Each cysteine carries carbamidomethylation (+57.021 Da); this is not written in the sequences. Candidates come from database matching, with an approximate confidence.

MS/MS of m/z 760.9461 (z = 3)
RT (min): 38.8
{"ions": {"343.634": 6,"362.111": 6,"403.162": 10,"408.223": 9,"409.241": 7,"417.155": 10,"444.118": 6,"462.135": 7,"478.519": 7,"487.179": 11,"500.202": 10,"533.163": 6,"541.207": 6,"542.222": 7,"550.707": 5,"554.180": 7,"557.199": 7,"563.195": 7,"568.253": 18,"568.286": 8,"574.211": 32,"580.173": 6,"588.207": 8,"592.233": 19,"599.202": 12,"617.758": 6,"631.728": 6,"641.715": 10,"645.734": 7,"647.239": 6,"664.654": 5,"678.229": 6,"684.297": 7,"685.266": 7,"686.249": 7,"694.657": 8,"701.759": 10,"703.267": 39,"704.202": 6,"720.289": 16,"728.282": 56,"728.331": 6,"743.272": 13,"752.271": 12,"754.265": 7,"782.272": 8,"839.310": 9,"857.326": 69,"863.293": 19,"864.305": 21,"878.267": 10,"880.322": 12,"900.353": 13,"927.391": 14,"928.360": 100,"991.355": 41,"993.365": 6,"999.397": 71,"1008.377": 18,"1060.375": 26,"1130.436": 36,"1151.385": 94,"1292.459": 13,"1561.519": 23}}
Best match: LCEGDQCQCMAAECCNFK
Confidence in the match: 99%
Chemical formula: C87H137N27O33S6
Calculated mass: 2279.8196 Da
Precursor mass error: -1.4 ppm
Explained intensity: 58%
Bond coverage: 11 of 17
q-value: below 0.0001
Neutral mass: 2279.816 Da
Order taken from the database: L1-E3, G4-Q6, N16-K18
Fragment ions: 403.162 (b3) | 408.223 (y3) | 417.155 (internal QCQ) | 500.202 (y8++) | 557.199 (b5-H2O) | 568.253 (y4) | 645.734 (y10++) | 703.267 (b6) | 728.282 (y5) | 839.310 (y6-H2O) | 857.326 (y6) | 863.293 (b7) | 928.360 (y7) | 991.355 (b8) | 999.397 (y8) | 1130.436 (y9) | 1151.385 (b9) | 1561.519 (y12-NH3)

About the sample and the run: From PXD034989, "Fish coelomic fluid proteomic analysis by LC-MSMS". Proteins were proteolysed with trypsin. Recorded on timsTOF Pro.